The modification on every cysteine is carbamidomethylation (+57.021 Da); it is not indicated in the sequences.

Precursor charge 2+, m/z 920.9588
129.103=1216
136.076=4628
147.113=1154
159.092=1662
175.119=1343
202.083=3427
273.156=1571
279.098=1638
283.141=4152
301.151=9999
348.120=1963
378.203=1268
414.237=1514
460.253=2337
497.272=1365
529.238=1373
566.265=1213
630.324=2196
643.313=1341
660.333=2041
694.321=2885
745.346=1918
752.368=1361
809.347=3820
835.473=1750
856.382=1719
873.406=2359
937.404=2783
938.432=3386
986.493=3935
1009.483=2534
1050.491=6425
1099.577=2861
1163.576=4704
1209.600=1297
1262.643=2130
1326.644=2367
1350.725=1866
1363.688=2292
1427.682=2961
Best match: NSVLTYLLQDSM(ox)GGQAK, very high
PTMs: oxidation on M12
Monoisotopic mass: 1839.9037 Da
Error: -0.3 ppm
Cleavages seen: 11 of 16
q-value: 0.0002
Taxon: Trypanosoma brucei
Fragment annotation:
ion	m/z
y1	147.113
y5	460.253
y7	694.321
y8	809.347
y9	937.404
y10	1050.491
y11	1163.576
y12	1326.644
y13	1427.682
b2	202.083
b3	301.151
b4	414.237
y1-H2O	129.103
y7-CH4SO	630.324
y8-CH4SO	745.346
y9-CH4SO	873.406
y10-CH4SO	986.493
y11-CH4SO	1099.577
y12-CH4SO	1262.643
y13-CH4SO	1363.688
b3-H2O	283.141
b5-H2O	497.272
b6-H2O	660.333
a3	273.156
int(LTY)	378.203
immonium Y	136.076

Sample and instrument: Source organism: Trypanosoma brucei. The sample: material: cells; time: bloodstream form. Digestion: trypsin. Instrument = Q Exactive. Fragment m/z values are singly charged equivalents where a charge could be assigned, and as recorded otherwise.